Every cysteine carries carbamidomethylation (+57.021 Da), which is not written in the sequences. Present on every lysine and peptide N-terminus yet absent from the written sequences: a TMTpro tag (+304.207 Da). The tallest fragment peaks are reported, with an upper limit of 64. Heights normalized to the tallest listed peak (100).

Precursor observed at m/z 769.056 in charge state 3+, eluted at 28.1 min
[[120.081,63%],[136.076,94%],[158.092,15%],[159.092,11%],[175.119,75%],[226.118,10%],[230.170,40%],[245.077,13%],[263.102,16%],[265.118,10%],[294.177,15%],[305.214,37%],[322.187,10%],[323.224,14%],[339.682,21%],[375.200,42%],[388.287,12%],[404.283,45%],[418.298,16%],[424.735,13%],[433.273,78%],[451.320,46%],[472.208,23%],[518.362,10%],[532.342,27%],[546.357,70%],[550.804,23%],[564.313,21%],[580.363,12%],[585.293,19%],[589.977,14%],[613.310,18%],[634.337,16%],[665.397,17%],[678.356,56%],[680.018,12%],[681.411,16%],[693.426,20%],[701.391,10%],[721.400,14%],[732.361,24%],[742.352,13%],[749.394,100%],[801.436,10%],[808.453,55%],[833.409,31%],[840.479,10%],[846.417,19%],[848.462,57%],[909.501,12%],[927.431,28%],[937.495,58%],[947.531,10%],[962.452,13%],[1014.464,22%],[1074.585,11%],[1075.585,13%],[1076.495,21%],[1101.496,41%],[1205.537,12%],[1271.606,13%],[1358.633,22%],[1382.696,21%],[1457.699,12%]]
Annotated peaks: y1 +R 175.119; y2 +F 322.187; y4 +YQ 613.310; y5 +E 742.352; y7 +GQ 927.431; y8 +S 1014.464; y9 +S 1101.496; y11 +GL 1271.606; y12 +S 1358.633; y13 +V 1457.699; b1 +V 404.283; b2 +C 564.313; b3 +N 678.356; b4 +A 749.394; b5 +V 848.462; b6 +V 947.531; y1-NH3 158.092; b4-NH3 732.361; a4 721.400; immonium F 120.081; immonium Y 136.076; intact tag 305.214
ID: VCNAVVSGLSSGQEYQFR
Est. probability: 99%
Not ruled out: none close
Mods: only the fixed ones
Chemical formula: C93[13C]7H158N26[15N]2O32S
Monoisotopic mass: 2304.1493 Da
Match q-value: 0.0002
Source protein: Titin (Ttn, A2ASS6)
Position in protein: 26056-26073
Protein's organism: Mus musculus
Residues whose order the peaks leave open: G8-L9, G12-Q13, Y15-Q16

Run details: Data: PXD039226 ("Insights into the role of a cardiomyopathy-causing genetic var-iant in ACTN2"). Derived from Mus musculus. Experimental condition: strain: C57BL/6J; material: embryonic heart ventricle; time: embryonic day 15.5; multiplexed genotypes: wild type and homozygous Actn2 p.Met228Thr (6 each). Proteins were cut into peptides with trypsin. Source instrument: Q Exactive HF.